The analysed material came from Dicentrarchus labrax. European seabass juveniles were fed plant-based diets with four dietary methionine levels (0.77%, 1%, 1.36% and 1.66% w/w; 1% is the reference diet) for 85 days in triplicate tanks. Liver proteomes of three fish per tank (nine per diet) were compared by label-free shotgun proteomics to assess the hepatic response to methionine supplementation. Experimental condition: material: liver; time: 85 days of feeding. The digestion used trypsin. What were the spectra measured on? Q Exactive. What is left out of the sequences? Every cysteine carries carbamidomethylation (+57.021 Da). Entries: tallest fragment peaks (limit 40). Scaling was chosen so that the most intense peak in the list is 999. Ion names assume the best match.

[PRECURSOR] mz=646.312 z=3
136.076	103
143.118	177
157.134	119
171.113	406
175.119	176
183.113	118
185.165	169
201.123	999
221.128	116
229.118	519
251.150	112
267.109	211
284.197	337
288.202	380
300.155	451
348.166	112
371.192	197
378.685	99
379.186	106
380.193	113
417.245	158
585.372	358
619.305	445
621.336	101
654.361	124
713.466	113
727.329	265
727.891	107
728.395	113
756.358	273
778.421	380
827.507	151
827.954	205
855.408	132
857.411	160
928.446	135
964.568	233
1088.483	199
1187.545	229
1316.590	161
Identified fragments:
175.119 y1
201.123 a2
229.118 b2
251.150 internal LH
267.109 internal HE
288.202 y2
300.155 b3
371.192 b4
378.685 y6²⁺
380.193 internal LHE
417.245 y3
619.305 y5
621.336 b6
727.329 y12²⁺
756.358 y6
857.411 y7
928.446 y8
1088.483 y9
1187.545 y10
1316.590 y11
Sequence: DLAALHEVCATHSDELR, very high
Modifications: only the fixed ones
Calculated monoisotopic mass: 1935.9109 Da
Matched intensity: 59%
Cleavages seen: 14 of 16
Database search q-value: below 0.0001
Protein match: Ras GTPase-activating protein 1 (LOC127376648, A0A8C4P136)
Position in protein: 996-1012
Organism: Dicentrarchus labrax
Neutral mass: 1935.914 Da